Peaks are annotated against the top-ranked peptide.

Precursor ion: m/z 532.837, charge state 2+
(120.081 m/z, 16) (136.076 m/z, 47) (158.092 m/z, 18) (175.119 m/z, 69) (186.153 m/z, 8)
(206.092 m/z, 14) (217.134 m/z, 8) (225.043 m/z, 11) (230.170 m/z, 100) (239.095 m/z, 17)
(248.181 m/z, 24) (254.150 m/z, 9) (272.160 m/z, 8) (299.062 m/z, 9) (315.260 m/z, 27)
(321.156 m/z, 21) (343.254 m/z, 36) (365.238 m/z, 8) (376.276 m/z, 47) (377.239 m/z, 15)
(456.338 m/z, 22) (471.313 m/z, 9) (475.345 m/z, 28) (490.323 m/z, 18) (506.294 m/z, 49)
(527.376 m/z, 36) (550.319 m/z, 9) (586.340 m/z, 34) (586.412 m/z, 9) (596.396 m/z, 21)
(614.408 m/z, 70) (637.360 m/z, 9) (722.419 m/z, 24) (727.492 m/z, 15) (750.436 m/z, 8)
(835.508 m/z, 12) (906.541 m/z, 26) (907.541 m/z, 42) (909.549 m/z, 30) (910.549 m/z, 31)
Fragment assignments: 136.076 immonium Y | 158.092 y1-NH3 | 175.119 y1 | 230.170 whole tag | 254.150 LAS-H2O internal | 272.160 LAS internal | 315.260 a1 | 321.156 y2-NH3 | 343.254 b1 | 456.338 b2 | 527.376 b3 | 586.412 a4 | 596.396 b4-H2O | 614.408 b4 | 722.419 y6 | 727.492 b5
Best hit: (tmt)-LLASLYR, probability 0.98
Modified residues: a TMT 6/10/11-plex tag on the N-terminus
Explained intensity: 53%
Bonds covered: 6 of 6
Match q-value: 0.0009
Order taken from the database: none

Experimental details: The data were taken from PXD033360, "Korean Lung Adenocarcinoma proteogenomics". The sample under study is from Homo sapiens. Protease used: trypsin. MS2 spectra: HCD, acquired on Q Exactive.